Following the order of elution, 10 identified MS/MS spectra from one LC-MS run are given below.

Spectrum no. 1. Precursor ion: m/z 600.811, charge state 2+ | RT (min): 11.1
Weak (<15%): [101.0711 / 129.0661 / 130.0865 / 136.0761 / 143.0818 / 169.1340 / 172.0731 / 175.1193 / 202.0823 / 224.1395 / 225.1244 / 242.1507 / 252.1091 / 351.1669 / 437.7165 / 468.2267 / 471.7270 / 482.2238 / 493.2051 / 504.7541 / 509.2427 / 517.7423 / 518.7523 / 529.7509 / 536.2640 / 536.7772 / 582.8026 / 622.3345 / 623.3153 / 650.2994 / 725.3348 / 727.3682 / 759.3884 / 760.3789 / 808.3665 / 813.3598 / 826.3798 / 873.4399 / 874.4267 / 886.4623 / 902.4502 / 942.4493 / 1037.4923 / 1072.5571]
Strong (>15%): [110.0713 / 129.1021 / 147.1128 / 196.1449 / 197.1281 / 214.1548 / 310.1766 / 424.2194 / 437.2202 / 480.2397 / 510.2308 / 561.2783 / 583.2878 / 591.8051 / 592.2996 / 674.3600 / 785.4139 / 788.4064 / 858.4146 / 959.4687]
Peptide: QIGNNIHNYK (almost certain)
PTMs: none; Theoretical neutral mass: 1199.6047 Da; Intensity explained: 72%; Cleavages seen: 9 of 9; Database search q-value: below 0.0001; Organism: Cellulophaga lytica; Observed mass: 1199.607 Da
Labelled peaks: y1 (147.1128), y2 (310.1766), y3 (424.2194), y4 (561.2783), y5 (674.3600), y6 (788.4064), y7 (902.4502), y8 (959.4687), y8++ (480.2397), y9 (1072.5571), y9++ (536.7772), b2 (242.1507), y1-H2O (129.1021), y1-NH3 (130.0865), y8-NH3 (942.4493), y8-NH3++ (471.7270), b2-H2O (224.1395), b2-NH3 (225.1244), b5-H2O (509.2427), b5-NH3 (510.2308), b6-H2O (622.3345), b6-NH3 (623.3153), b7-H2O (759.3884), b7-NH3 (760.3789), b8-H2O (873.4399), b8-NH3 (874.4267), b8-H2O++ (437.2202), b8-NH3++ (437.7165), b9-H2O++ (518.7523), a1 (101.0711), a2 (214.1548), p-H2O++ (591.8051), p-NH3++ (592.2996), internal-GN (172.0731), internal-HN (252.1091), H immonium (110.0713), Y immonium (136.0761)

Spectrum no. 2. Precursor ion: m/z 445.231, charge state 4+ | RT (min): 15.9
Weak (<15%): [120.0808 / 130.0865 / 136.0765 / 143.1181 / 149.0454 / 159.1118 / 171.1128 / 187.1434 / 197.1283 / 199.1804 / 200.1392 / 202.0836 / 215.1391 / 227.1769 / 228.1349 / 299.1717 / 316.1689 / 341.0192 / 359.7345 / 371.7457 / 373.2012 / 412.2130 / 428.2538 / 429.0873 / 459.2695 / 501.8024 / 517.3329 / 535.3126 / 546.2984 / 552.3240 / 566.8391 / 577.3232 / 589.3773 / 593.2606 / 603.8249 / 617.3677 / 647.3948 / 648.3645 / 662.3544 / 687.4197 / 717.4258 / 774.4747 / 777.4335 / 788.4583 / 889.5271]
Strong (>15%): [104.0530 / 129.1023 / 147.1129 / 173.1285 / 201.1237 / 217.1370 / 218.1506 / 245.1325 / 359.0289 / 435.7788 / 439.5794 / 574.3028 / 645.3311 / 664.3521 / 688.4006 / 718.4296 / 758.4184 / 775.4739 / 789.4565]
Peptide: SGDETNATITEIKDRK (highly likely)
PTMs: none; Theoretical neutral mass: 1776.8854 Da; Intensity explained: 12%; Cleavages seen: 5 of 15; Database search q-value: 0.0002; Organism: Cellulophaga lytica; Observed mass: 1776.895 Da
Labelled peaks: y1 (147.1129), y6 (788.4583), y7 (889.5271), y8++ (501.8024), y9++ (552.3240), y1-H2O (129.1023), y1-NH3 (130.0865)

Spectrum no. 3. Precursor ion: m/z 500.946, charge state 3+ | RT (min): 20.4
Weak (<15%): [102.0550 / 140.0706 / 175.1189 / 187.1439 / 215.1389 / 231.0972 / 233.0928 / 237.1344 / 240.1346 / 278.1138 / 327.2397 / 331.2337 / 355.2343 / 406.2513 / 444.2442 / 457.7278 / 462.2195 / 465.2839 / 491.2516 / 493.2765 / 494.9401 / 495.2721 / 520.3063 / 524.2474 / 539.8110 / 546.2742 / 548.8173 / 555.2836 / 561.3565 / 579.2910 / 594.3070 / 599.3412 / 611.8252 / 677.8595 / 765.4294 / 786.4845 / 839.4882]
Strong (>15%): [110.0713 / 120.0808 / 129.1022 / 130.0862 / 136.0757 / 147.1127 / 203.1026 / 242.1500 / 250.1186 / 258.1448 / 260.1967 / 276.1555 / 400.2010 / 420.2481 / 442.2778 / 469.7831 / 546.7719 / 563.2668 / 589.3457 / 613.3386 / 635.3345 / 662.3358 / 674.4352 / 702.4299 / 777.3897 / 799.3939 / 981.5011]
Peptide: RSVVFLHVTGEEK (almost certain)
PTMs: none; Theoretical neutral mass: 1499.8096 Da; Intensity explained: 63%; Cleavages seen: 9 of 12; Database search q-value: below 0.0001; Organism: Cellulophaga lytica; Observed mass: 1499.816 Da
Labelled peaks: y1 (147.1127), y2 (276.1555), y3++ (203.1026), y4 (462.2195), y5 (563.2668), y6 (662.3358), y7 (799.3939), y7++ (400.2010), b4 (442.2778), b5 (589.3457), b6 (702.4299), b7 (839.4882), b7++ (420.2481), b8++ (469.7831), b9++ (520.3063), b10++ (548.8173), b11++ (613.3386), b12++ (677.8595), y1-H2O (129.1022), y1-NH3 (130.0862), y2-H2O (258.1448), b10-H2O++ (539.8110), a6 (674.4352), p-H2O+++ (494.9401), p-NH3+++ (495.2721), internal-HV (237.1344), E immonium (102.0550), H immonium (110.0713), F immonium (120.0808)

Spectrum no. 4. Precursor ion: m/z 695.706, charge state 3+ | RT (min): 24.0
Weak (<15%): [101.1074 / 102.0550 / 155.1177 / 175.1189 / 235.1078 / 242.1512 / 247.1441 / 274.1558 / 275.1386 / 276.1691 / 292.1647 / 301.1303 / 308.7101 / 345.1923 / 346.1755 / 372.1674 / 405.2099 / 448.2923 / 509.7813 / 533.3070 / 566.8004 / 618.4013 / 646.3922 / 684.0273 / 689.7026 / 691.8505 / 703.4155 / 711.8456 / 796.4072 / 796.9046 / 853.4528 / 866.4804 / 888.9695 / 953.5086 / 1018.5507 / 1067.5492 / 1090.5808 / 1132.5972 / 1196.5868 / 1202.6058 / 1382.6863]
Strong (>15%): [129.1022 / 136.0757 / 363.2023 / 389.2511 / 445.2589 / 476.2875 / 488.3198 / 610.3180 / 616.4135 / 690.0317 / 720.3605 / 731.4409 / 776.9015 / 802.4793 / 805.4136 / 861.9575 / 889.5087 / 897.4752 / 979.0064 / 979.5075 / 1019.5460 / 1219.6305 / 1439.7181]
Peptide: KYAIGLGYSNESADKVITR (almost certain)
PTMs: none; Theoretical neutral mass: 2084.0902 Da; Intensity explained: 83%; Cleavages seen: 18 of 18; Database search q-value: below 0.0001; Organism: Cellulophaga lytica; Observed mass: 2084.096 Da
Labelled peaks: y1 (175.1189), y2 (276.1691), y3 (389.2511), y4 (488.3198), y5 (616.4135), y5++ (308.7101), y6 (731.4409), y7 (802.4793), y8 (889.5087), y8++ (445.2589), y9 (1018.5507), y9++ (509.7813), y10 (1132.5972), y10++ (566.8004), y11 (1219.6305), y11++ (610.3180), y12 (1382.6863), y12++ (691.8505), y13 (1439.7181), y13++ (720.3605), y14++ (776.9015), y15++ (805.4136), y16++ (861.9575), y17++ (897.4752), y18++ (979.0064), b2 (292.1647), b3 (363.2023), b4 (476.2875), b5 (533.3070), b6 (646.3922), b7 (703.4155), b8 (866.4804), b9 (953.5086), b10 (1067.5492), b11 (1196.5868), y11-NH3 (1202.6058), y13-NH3++ (711.8456), y15-H2O++ (796.4072), y15-NH3++ (796.9046), y17-NH3++ (888.9695), b2-H2O (274.1558), b2-NH3 (275.1386), b3-H2O (345.1923), b3-NH3 (346.1755), a1 (101.1074), a4 (448.2923), a6 (618.4013), p-H2O+++ (689.7026), p-NH3+++ (690.0317), internal-YA (235.1078), internal-AIG (242.1512), E immonium (102.0550), Y immonium (136.0757), y18++ isotope (979.5075)

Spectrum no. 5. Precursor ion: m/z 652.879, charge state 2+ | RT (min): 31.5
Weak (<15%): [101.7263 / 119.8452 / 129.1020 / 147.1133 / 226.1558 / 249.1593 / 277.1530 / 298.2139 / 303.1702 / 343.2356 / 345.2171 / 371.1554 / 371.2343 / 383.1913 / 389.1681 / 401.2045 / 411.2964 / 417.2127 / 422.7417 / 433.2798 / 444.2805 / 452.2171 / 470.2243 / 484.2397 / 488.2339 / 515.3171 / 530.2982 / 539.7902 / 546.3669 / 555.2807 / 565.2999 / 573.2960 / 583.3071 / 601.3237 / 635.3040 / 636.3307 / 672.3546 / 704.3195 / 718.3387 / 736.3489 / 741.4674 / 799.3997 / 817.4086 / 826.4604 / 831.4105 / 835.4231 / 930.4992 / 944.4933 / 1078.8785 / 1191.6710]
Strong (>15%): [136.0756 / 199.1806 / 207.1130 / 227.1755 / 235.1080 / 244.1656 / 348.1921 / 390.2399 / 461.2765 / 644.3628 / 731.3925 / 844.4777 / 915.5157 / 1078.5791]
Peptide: LLYALSEATVPK (almost certain)
PTMs: none; Theoretical neutral mass: 1303.7388 Da; Intensity explained: 81%; Cleavages seen: 11 of 11; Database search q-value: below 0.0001; Organism: Cellulophaga lytica; Observed mass: 1303.743 Da
Labelled peaks: y1 (147.1133), y2 (244.1656), y3 (343.2356), y4 (444.2805), y5 (515.3171), y6 (644.3628), y7 (731.3925), y8 (844.4777), y8++ (422.7417), y9 (915.5157), y10 (1078.5791), y10++ (539.7902), y11 (1191.6710), b2 (227.1755), b3 (390.2399), b4 (461.2765), y1-H2O (129.1020), y2-H2O (226.1558), y8-H2O (826.4604), a2 (199.1806), a4 (433.2798), internal-YA-CO (207.1130), internal-YA (235.1080), internal-LY-CO (249.1593), internal-LY (277.1530), internal-LYA (348.1921), internal-SEAT (389.1681), internal-ALSE (401.2045), Y immonium (136.0756)

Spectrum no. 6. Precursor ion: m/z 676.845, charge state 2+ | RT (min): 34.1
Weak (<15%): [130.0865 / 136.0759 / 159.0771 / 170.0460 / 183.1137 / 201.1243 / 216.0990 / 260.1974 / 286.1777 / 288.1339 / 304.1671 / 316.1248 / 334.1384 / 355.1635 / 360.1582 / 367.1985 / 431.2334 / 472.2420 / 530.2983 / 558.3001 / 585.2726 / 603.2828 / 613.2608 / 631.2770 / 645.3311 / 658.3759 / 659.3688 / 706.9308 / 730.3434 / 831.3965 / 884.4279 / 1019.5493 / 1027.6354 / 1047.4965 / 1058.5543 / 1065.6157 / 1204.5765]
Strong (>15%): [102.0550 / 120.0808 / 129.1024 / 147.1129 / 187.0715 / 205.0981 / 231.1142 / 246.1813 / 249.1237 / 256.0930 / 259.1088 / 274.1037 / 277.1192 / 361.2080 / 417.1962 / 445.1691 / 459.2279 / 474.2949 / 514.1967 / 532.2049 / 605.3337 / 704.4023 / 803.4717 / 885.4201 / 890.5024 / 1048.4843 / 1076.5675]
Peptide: EFGESVVMLDVK (almost certain)
PTMs: none; Theoretical neutral mass: 1351.6694 Da; Intensity explained: 78%; Cleavages seen: 10 of 11; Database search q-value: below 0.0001; Organism: Cellulophaga lytica; Observed mass: 1351.675 Da
Labelled peaks: y1 (147.1129), y2 (246.1813), y3 (361.2080), y4 (474.2949), y5 (605.3337), y6 (704.4023), y7 (803.4717), y8 (890.5024), y9 (1019.5493), y10 (1076.5675), b2 (277.1192), b3 (334.1384), y1-H2O (129.1024), y1-NH3 (130.0865), y10-H2O (1058.5543), b2-H2O (259.1088), b4-H2O (445.1691), b5-H2O (532.2049), b6-H2O (631.2770), b7-H2O (730.3434), a1 (102.0550), a2 (249.1237), internal-GE-CO (159.0771), internal-GE (187.0715), internal-FG (205.0981), internal-VM (231.1142), internal-GES-H2O (256.0930), internal-GES (274.1037), internal-SVV (286.1777), internal-MLD (360.1582), internal-VMLD (459.2279), F immonium (120.0808)

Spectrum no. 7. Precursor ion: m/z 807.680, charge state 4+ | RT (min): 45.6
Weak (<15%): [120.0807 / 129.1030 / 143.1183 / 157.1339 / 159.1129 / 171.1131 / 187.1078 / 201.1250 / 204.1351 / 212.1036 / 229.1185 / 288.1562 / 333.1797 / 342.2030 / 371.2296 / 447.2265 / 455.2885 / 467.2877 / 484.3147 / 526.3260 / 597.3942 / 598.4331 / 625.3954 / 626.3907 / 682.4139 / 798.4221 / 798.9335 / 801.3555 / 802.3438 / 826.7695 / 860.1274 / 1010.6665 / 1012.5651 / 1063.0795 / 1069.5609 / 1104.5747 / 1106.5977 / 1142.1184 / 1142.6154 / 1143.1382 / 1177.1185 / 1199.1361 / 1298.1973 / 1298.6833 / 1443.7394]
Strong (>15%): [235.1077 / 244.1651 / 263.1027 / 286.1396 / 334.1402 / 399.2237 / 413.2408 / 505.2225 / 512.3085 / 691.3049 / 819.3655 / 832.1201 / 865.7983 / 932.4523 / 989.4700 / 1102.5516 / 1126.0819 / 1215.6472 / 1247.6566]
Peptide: DFAISVTPNASTESNPDRVTDAILDKLLPK (highly likely)
PTMs: none; Theoretical neutral mass: 3226.6721 Da; Intensity explained: 40%; Cleavages seen: 13 of 29; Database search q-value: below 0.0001; Organism: Cellulophaga lytica; Observed mass: 3226.691 Da
Labelled peaks: y2 (244.1651), y5 (598.4331), y9 (1010.6665), y18++ (1012.5651), y19++ (1063.0795), y20++ (1106.5977), y21++ (1142.1184), y22++ (1199.1361), y23++ (1247.6566), y23+++ (832.1201), y24++ (1298.1973), y24+++ (865.7983), b2 (263.1027), b3 (334.1402), b4 (447.2265), y1-H2O (129.1030), a2 (235.1077), internal-SVT (288.1562), internal-ILD (342.2030), internal-AISV (371.2296), internal-DAIL (413.2408), F immonium (120.0807), y21++ isotope (1142.6154)

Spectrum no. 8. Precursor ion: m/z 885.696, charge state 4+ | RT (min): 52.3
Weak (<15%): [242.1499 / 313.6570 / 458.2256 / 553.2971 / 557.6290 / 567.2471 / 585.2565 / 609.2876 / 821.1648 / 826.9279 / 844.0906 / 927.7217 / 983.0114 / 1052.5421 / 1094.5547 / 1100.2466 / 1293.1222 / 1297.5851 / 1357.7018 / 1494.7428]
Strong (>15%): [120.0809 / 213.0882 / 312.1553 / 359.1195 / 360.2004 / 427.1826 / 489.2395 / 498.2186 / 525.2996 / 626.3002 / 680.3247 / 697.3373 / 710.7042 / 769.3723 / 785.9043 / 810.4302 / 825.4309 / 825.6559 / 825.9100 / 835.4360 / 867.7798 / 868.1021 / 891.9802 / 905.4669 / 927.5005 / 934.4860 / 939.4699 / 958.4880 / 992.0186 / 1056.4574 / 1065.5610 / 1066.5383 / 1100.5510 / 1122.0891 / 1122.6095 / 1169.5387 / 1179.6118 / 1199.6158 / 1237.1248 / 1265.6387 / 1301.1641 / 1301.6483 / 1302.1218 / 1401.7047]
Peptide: AGLPDVDASLAGDDLFEAIVNEKFLELAHEGQR (almost certain)
PTMs: none; Theoretical neutral mass: 3538.7580 Da; Intensity explained: 65%; Cleavages seen: 23 of 32; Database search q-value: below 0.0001; Organism: Cellulophaga lytica; Observed mass: 3538.755 Da
Labelled peaks: y3 (360.2004), y4 (489.2395), y5 (626.3002), y5++ (313.6570), y6 (697.3373), y7 (810.4302), y9 (1052.5421), y10 (1199.6158), y13++ (785.9043), y14++ (835.4360), y15++ (891.9802), y16++ (927.5005), y17++ (992.0186), y18++ (1065.5610), y18+++ (710.7042), y19++ (1122.0891), y20++ (1179.6118), y21++ (1237.1248), y22++ (1265.6387), y22+++ (844.0906), y23+++ (867.7798), y24++ (1357.7018), y24+++ (905.4669), y25+++ (934.4860), b3 (242.1499), b6 (553.2971), b10 (939.4699), b14 (1297.5851), b25++ (1301.1641), y14-NH3++ (826.9279), y17-H2O++ (983.0114), internal-PD (213.0882), internal-PDV (312.1553), internal-AGDD (359.1195), internal-PDVD (427.1826), internal-PDVDA (498.2186), internal-PDVDAS (585.2565), F immonium (120.0809)

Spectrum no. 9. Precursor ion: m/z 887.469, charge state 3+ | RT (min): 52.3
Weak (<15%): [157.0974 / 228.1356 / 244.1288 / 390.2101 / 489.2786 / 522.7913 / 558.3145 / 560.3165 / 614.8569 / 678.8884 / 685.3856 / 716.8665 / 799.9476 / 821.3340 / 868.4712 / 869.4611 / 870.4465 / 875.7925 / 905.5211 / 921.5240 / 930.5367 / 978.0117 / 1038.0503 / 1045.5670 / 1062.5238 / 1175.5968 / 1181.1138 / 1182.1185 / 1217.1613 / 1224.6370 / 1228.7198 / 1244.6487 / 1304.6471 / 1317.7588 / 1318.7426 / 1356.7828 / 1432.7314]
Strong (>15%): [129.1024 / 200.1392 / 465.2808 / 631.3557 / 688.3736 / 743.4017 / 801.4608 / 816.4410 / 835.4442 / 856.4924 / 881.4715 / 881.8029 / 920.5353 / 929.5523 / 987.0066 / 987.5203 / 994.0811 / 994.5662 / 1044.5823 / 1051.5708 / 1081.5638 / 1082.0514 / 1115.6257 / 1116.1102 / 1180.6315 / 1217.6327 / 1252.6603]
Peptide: GVGSEEDFKLIEQLADKLGAAVGASR (almost certain)
PTMs: none; Theoretical neutral mass: 2659.3817 Da; Intensity explained: 70%; Cleavages seen: 19 of 25; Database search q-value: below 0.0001; Observed mass: 2659.385 Da
Labelled peaks: y4 (390.2101), y5 (489.2786), y6 (560.3165), y7 (631.3557), y8 (688.3736), y9 (801.4608), y10 (929.5523), y10++ (465.2808), y11 (1044.5823), y11++ (522.7913), y12 (1115.6257), y12++ (558.3145), y13 (1228.7198), y13++ (614.8569), y14 (1356.7828), y14++ (678.8884), y15++ (743.4017), y16++ (799.9476), y17++ (856.4924), y18++ (920.5353), y19++ (994.0811), y21++ (1116.1102), y22++ (1180.6315), y24++ (1252.6603), y24+++ (835.4442), b2 (157.0974), b8 (821.3340), b10 (1062.5238), b11 (1175.5968), b12 (1304.6471), b18++ (987.0066), b18-H2O++ (978.0117), a2 (129.1024), p-H2O+++ (881.4715), p-NH3+++ (881.8029), internal-AVG (228.1356), internal-DK (244.1288)

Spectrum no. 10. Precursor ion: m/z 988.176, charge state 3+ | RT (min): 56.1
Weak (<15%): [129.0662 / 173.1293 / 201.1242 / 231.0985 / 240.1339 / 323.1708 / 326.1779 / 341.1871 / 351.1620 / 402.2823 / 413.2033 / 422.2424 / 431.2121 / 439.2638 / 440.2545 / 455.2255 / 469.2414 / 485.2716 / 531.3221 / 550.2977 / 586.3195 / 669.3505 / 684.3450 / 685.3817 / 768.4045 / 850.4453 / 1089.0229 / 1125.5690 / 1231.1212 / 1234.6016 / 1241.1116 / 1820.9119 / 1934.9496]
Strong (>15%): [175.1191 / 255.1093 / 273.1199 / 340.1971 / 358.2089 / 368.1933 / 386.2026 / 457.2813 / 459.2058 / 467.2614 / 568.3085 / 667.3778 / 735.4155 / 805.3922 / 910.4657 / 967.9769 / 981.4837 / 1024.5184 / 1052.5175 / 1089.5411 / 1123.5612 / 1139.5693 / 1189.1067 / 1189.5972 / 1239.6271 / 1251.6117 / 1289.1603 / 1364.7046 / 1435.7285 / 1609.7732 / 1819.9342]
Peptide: GAGSIVTVTEIDPIC[+71.0371]ALQAAMDGFEVKR (highly likely)
Organism: Cellulophaga lytica; Observed mass: 2961.506 Da
Labelled peaks: y1 (175.1191), y3 (402.2823), y4 (531.3221), y6 (735.4155), y7 (850.4453), y8 (981.4837), y9 (1052.5175), y10 (1123.5612), y11 (1251.6117), y12 (1364.7046), y13 (1435.7285), y14 (1609.7732), y14++ (805.3922), y16 (1819.9342), y16++ (910.4657), y17 (1934.9496), y17++ (967.9769), y18++ (1024.5184), y19++ (1089.0229), y20++ (1139.5693), y21++ (1189.1067), y22++ (1239.6271), y23++ (1289.1603), b2 (129.0662), b4 (273.1199), b5 (386.2026), b6 (485.2716), b7 (586.3195), b8 (685.3817), y11-NH3 (1234.6016), y22-NH3++ (1231.1212), b4-H2O (255.1093), b5-H2O (368.1933), b6-H2O (467.2614), b7-H2O (568.3085), b8-H2O (667.3778), b12-H2O (1125.5690), a5 (358.2089), internal-SI-CO (173.1293), internal-SI (201.1242), internal-TE (231.0985), internal-TVTE (431.2121), internal-TEID (459.2058)

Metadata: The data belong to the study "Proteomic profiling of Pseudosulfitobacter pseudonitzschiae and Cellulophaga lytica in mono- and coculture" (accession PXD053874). Species listed for the study: Cellulophaga lytica and Pseudosulfitobacter pseudonitzschiae. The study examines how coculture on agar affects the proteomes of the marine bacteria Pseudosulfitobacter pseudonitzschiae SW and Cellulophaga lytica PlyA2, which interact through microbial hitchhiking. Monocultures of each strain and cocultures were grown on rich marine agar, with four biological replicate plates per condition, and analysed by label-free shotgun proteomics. Conditions of this sample: material: cells from agar colonies; medium: RMAR agar (1.2% agar). The protease used was trypsin. Acquisition details: instrument Orbitrap Exploris 480, fragmentation HCD.